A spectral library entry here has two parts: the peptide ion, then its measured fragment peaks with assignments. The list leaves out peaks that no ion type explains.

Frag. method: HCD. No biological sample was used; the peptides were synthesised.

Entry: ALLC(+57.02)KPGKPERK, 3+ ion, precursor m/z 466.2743
129.102	42	y1-H2O
133.043	7	immonium C(cam)
157.134	60	a2
185.128	17	b2
246.127	6	internal LC(+57.02)-CO
265.159	5	y4++
274.122	17	internal LC(+57.02)
283.176	12	internal KPG
289.133	22	internal C(+57.02)K
303.214	5	y2
406.243	18	y7++
432.254	2	y3
461.779	2	y8-NH3++
470.290	13	y8++
512.284	4	y4-NH3
529.309	28	y4
550.305	16	y9++
606.847	20	y10++
657.404	3	y5
663.390	2	y11++
665.374	3	b6-H2O
666.363	3	b6-NH3
714.426	8	y6
793.468	2	y7-H2O
794.454	7	y7-NH3
811.478	100	y7
939.576	9	y8
Assignment confidence: 99%

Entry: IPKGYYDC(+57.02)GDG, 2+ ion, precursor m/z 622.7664
136.076	5	immonium Y
173.056	13	y2-H2O
183.149	5	a2
191.066	18	y2
211.144	7	b2
226.155	5	internal PK
230.077	5	y3-H2O
248.088	10	y3
276.065	5	internal DC(+57.02)
333.086	10	internal DC(+57.02)G
339.239	7	b3
408.118	25	y4
448.113	6	internal DC(+57.02)GD
499.226	9	b8++
523.145	11	y5
527.737	9	b9++
557.218	7	y10-H2O++
559.324	12	b5
566.224	80	y10++
576.245	5	b10-H2O++
585.250	100	b10++
613.761	23	precursor-H2O++
686.209	8	y6
722.387	17	b6
724.330	4	internal PKGYYD
837.414	27	b7
906.295	5	y8
997.445	18	b8
1034.389	11	y9
1054.466	15	b9
1131.441	40	y10
Assignment confidence: 99%

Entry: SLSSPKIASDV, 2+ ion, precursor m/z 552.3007
118.086	18	y1
147.077	2	internal SS-CO
173.128	91	a2
175.071	4	internal SS
201.123	61	b2
203.066	6	internal SD
226.155	2	internal PK
233.113	22	y2
270.144	4	b3-H2O
288.155	12	b3
320.145	7	y3
357.177	12	b4-H2O
365.211	5	y7++
375.188	3	b4
443.237	4	y9-H2O++
452.242	3	y9++
484.756	7	b10-H2O++
493.761	6	b10++
497.308	4	internal PKIAS
543.295	18	precursor-H2O++
612.335	6	internal PKIASD
713.419	6	b7
729.414	39	y7
784.456	13	b8
816.446	17	y8
853.478	3	b9-H2O
871.488	17	b9
885.468	6	y9-H2O
903.478	100	y9
968.504	3	b10-H2O
986.515	41	b10
Assignment confidence: 99%

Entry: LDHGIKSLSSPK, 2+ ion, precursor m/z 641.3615
110.072	16	immonium H
129.102	36	y1-H2O
147.113	16	y1
226.155	24	y2-H2O
244.165	43	y2
331.198	11	y3
348.167	7	b3-H2O
366.177	14	b3
423.198	12	b4
527.306	100	y10++
536.282	15	b5
584.821	19	y11++
618.340	9	y6
746.443	18	y7
859.523	10	y8
916.549	32	y9
1038.561	7	b10
Assignment confidence: 99%

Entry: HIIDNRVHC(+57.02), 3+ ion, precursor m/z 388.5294
110.071	19	immonium H
133.043	8	immonium C(cam)
179.049	30	y1
223.155	19	a2
251.150	29	b2
316.108	4	y2
343.164	100	y5++
375.208	4	b6++
382.530	12	precursor-H2O+++
424.741	6	b7++
479.263	49	b4
493.270	30	b8++
507.279	9	internal NRVH
513.762	18	y8++
Assignment confidence: 99%

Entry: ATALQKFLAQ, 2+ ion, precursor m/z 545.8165
130.050	20	y1-NH3
145.097	21	a2
147.076	100	y1
155.082	13	b2-H2O
157.134	7	internal AL-CO
173.092	30	b2
185.128	10	internal AL
201.087	13	y2-NH3
218.113	80	y2
226.119	68	b3-H2O
244.129	17	b3
313.187	6	y3-H2O
329.218	21	a4
331.197	6	y3
357.213	26	b4
424.255	14	y7++
459.774	17	y8++
478.267	7	y4
485.272	17	b5
510.298	9	y9++
536.813	25	precursor-H2O++
606.361	42	y5
717.393	16	y6-NH3
734.420	77	y6
760.435	16	b7
847.504	36	y7
873.519	64	b8
918.541	41	y8
926.546	6	b9-H2O
944.557	64	b9
Assignment confidence: 99%